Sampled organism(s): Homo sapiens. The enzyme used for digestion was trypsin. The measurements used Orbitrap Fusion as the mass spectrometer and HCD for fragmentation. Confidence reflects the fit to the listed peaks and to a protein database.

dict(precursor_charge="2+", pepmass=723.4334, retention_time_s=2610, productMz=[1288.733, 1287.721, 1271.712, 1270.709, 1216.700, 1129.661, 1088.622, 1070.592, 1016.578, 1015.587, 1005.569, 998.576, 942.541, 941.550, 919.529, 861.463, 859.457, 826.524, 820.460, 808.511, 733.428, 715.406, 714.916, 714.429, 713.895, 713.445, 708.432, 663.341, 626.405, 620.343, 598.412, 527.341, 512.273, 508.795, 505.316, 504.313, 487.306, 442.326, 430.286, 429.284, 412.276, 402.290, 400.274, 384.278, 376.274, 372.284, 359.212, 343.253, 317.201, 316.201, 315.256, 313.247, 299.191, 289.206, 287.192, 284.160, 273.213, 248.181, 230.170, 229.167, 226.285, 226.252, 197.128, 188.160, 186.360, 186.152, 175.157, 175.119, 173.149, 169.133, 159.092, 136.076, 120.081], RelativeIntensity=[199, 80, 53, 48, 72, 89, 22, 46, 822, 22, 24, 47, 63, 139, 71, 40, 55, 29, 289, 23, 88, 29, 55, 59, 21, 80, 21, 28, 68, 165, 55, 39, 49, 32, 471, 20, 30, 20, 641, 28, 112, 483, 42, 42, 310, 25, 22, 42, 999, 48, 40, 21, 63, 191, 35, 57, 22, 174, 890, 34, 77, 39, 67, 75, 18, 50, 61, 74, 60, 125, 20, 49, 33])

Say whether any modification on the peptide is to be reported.
Yes. To report: a TMT 6/10/11-plex tag on the N-terminus and a TMT 6/10/11-plex tag on K9.

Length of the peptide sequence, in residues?
Its length is 9 residues.

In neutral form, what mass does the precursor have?
The expression (m/z − 1.00728) × 2 evaluates to 1444.852 Da.

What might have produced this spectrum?
* (tmt)-SIPVSLDEK(tmt) - secure

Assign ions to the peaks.
- internal PV-CO, 169.133
- internal PV, 197.128
- intact tag, 230.170
- internal PVS, 284.160
- a1, 289.206
- b1, 317.201
- y1, 376.274
- a2, 402.290
- b2-H2O, 412.276
- b2, 430.286
- y2-H2O, 487.306
- y2, 505.316
- y7++, 508.795
- internal PVSLD, 512.273
- b3, 527.341
- a4, 598.412
- y3, 620.343
- b4, 626.405
- b5, 713.445
- precursor-H2O++, 714.429
- precursor-NH3++, 714.916
- y4, 733.428
- b6-H2O, 808.511
- y5, 820.460
- b6, 826.524
- y6, 919.529
- b7, 941.550
- y7-H2O, 998.576
- y7, 1016.578
- b8, 1070.592
- y8, 1129.661